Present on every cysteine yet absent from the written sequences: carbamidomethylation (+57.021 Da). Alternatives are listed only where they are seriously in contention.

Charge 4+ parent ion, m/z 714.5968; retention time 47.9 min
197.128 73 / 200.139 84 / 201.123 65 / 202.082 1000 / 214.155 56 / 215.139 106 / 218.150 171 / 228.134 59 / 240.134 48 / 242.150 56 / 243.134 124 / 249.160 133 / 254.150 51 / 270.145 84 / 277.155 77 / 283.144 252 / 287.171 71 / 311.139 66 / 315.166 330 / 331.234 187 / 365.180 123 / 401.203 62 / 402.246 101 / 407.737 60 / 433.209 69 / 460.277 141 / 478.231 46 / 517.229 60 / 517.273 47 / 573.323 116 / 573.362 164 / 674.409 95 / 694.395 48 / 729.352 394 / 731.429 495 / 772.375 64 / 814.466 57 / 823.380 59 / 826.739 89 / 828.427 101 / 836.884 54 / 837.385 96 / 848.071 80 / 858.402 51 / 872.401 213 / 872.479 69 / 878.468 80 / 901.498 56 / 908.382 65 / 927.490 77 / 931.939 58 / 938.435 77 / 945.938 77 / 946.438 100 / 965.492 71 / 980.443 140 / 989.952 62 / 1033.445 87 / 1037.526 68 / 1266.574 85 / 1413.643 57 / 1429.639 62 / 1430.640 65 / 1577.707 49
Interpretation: SNIYGEKDDAERFFAFSM[Oxidation]GTLELAK
Probability: 99%
Elemental formula: C127H191N31O42S
Bond coverage: 13 of 24
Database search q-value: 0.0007
Measured neutral mass: 2854.358 Da
Order not fixed by the main ion series: S1-N2, G5-F14, A24-K25
Fragment annotation: TL-H2O internal (197.13), y_2-H2O (200.14), y_2-NH3 (201.12), b_2 (202.08), TL internal (215.14), y_2 (218.15), NI internal (228.13), LE internal (243.13), IY-CO internal (249.16), IY internal (277.16), a_3 (287.17), b_3 (315.17), y_3 (331.23), GTLE internal (401.20), y_4 (460.28), b_4 (478.23), y_5 (573.36), y_6 (674.41), y_7 (731.43), y_8-CH4SO (814.47), b_14++ (836.88), b_14++ isotope (837.39), b_15++ (872.40), y_8 (878.47), y_9-CH4SO (901.50), b_16++ (945.94), b_16++ isotope (946.44), y_9 (965.49), b_17-H2O++ (980.44)

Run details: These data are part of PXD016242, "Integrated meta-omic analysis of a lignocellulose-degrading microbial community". Recorded for this sample: organism: SEM1b microbial consortium (Ruminiclostridium thermocellum, Coprothermobacter proteolyticus, Methanothermobacter thermautotrophicus and others); material: cells from culture; medium: spruce cellulose medium; time: 23 h. The proteins were cleaved with trypsin. MS/MS on Q Exactive, fragmentation by HCD.